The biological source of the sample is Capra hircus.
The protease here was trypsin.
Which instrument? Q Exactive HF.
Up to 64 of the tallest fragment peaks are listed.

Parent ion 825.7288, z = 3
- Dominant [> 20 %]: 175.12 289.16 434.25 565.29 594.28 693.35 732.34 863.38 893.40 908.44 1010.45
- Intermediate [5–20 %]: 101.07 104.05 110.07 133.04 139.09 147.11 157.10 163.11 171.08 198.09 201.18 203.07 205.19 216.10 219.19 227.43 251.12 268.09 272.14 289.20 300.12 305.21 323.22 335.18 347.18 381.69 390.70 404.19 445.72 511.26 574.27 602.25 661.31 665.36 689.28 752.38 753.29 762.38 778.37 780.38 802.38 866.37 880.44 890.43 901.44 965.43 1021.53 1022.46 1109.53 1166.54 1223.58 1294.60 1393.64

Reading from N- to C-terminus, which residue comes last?
Arginine (R)

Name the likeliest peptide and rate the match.
(itraq8)-EMQSQISDTSVVLSM(ox)DN(deam)NR
Estimated probability: 99%

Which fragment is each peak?
imm Q 101.07 | imm M 104.05 | y1 175.12 | internal-QS-H2O 198.09 | internal-QS 216.10 | y2-NH3 272.14 | y2 289.16 | cleaved tag 305.21 | y3 404.19 | b1 434.25 | b2 565.29 | y5-CH4SO 602.25 | a3 665.36 | y6-CH4SO 689.28 | b3 693.35 | y6 753.29 | b4-H2O 762.38 | b4 780.38 | y7 866.37 | b5-H2O 890.43 | b5 908.44 | y8 965.43 | b6 1021.53 | b8 1223.58 | b10-H2O 1393.64

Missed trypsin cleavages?
The peptide contains none.

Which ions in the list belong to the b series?
b1, b2, b3, b4, b5, b6 and b8.

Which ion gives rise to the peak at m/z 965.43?
The ion y8 gives the peak at m/z 965.43; it corresponds to the last 8 residues (VLSMDNNR), charge 1+.

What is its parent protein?
Keratin, type II cytoskeletal 8 (KRT8, A0A452F6A0), residues 241 to 259 (other genes whose proteins hold it: 1).